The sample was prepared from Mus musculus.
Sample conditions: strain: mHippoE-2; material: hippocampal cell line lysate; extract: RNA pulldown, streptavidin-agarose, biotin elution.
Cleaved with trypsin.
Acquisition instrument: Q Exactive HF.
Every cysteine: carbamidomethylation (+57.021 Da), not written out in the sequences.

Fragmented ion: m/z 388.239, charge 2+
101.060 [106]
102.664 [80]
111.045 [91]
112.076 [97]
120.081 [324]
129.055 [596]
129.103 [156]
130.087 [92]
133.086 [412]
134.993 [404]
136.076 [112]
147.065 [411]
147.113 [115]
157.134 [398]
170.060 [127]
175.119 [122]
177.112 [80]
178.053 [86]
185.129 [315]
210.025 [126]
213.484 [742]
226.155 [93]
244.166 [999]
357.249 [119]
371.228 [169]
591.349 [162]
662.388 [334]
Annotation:
y1	147.113
y2	244.166
y3	357.249
y5	591.349
y6	662.388
b2	185.129
y1-18	129.103
y1-17	130.087
y2-18	226.155
a2	157.134
immonium F	120.081
Call: IASFIPK (firm, 99%)
Modified residues: none
Elemental formula: C38H62N8O9
Theoretical neutral mass: 774.4640 Da
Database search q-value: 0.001
Organism: Mus musculus
Measured neutral mass: 774.463 Da
Residues the ladder does not order: S3-F4